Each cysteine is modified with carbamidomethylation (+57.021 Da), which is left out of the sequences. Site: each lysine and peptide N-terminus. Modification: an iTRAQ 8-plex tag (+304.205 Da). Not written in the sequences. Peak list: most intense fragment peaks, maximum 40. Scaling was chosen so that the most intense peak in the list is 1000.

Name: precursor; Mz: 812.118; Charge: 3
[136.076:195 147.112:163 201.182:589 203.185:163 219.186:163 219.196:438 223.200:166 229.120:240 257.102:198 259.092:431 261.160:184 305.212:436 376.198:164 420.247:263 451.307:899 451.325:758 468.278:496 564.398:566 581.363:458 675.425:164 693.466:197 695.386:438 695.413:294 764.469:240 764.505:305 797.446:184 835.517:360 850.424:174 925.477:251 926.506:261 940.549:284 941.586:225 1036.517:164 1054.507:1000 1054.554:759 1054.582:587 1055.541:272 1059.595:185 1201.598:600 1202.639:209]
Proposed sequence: YLNTEEFIDAVAAELK
Reliability: very strong, 99%
Mods: only the fixed ones
Bond coverage: 10 of 15
Protein: Isocitrate dehydrogenase [NADP] (Ahy_A07g032256, A0A444YCA5)
Protein positions: 391-406
Measured neutral mass: 2433.332 Da
Peptide ends: one end was not made by the enzyme
Ions assigned:
1054.554 → b6
451.325 → y1
1201.598 → b7
564.398 → y2
468.278 → b1
581.363 → b2
305.212 → tag ion
835.517 → y5
695.413 → b3
925.477 → b5
764.469 → y4
136.076 → Imm-Y
1036.517 → b6-H2O
675.425 → y3-H2O

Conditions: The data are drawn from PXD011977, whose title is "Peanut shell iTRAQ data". The sample was sourced from Arachis hypogaea. Recorded for this sample: run type: fraction series; material: shell; extract: high-pH reversed-phase peptide fraction; itraq channels: mixed treatment conditions. Peptides were generated by digestion with trypsin. Data acquired on TripleTOF 5600.